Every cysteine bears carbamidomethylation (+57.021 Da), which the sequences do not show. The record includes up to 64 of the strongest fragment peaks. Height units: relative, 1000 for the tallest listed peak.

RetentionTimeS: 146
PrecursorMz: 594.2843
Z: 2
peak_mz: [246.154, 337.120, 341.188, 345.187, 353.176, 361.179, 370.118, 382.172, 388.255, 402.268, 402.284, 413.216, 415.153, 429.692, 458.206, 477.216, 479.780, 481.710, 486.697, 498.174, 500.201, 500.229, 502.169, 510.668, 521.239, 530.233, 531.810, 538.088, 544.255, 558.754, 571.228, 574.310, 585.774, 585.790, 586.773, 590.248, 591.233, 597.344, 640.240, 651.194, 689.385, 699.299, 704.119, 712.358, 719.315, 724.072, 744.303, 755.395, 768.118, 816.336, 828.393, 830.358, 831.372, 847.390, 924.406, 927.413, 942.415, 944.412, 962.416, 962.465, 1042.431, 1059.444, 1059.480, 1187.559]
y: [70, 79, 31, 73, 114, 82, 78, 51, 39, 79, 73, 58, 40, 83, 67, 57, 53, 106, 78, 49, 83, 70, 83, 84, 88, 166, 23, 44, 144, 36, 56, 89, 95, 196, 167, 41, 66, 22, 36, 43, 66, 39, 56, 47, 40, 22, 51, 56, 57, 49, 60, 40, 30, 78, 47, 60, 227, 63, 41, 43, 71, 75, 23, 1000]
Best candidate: KPDQKDDDAR
Match confidence: 99%
Modified residues: none | Chemical formula: C47H78N16O20 | Precursor mass error: -3.2 ppm | Matched intensity: 46% | From protein: histidine kinase (chvG, A0A0H3C4S8) | Stretches of unproven order: Q4-K5, A9-R10
Identified fragments:
y2+ 246.15
y3+ 361.18
y5+ 591.23
y7+ 847.39
y8+ 962.42
y8++ 481.71
y9+ 1059.48
y9++ 530.23
b3+ 341.19
b5+ 597.34
b6+ 712.36
b8+ 942.42
y4-H2O+ 458.21
y7-NH3+ 830.36
y8-H2O+ 944.41
y9-NH3+ 1042.43
y9-H2O++ 521.24
b8-H2O+ 924.41
p-NH3++ 585.77
p+ 1187.56

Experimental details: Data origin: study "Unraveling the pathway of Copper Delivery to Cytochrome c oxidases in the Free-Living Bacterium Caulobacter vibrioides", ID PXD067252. The sample comes from Caulobacter vibrioides NA1000. Experimental condition: strain: NA1000; material: whole cells. Digestion of the proteins employed trypsin. The instrument was timsTOF Pro.